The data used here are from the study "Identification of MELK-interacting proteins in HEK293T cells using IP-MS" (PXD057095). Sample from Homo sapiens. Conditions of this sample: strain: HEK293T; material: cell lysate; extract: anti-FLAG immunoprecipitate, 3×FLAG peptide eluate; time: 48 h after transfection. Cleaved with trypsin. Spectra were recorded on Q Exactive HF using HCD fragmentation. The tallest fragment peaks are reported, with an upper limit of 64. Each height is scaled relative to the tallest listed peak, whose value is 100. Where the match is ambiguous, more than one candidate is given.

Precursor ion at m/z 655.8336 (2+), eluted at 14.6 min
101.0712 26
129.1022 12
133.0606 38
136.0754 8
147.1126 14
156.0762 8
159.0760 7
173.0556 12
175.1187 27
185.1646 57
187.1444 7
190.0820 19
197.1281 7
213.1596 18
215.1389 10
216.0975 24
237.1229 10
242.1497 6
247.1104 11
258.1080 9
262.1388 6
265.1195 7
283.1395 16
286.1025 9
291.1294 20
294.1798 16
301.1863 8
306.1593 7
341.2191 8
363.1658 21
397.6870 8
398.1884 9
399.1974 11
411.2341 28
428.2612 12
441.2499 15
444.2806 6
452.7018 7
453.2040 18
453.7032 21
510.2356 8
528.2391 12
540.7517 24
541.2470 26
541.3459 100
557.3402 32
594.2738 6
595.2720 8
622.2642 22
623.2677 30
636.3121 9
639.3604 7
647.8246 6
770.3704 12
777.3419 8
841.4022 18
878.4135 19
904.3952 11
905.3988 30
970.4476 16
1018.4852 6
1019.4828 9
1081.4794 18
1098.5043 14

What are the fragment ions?
y1 147.1126 | y2 262.1388 | y3 399.1974 | y4 528.2391 | y6 770.3704 | y7 841.4022 | y8 970.4476 | y9 1098.5043 | b2 213.1596 | b3 341.2191 | y1-H2O 129.1022 | y4-H2O 510.2356 | y9-NH3 1081.4794 | y9-H2O²⁺ 540.7517 | y9-NH3²⁺ 541.2470 | a2 185.1646 | imm. Q 101.0712

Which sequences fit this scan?
VIQEALEEHDK
Probability correct: 99%

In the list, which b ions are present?
b2 and b3.

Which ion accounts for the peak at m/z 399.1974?
Peak at m/z 399.1974, assigned y3: the last 3 residues (HDK), charge 1+.

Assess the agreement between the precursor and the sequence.
Theoretical m/z = 655.8330, thus error = +1.0 ppm.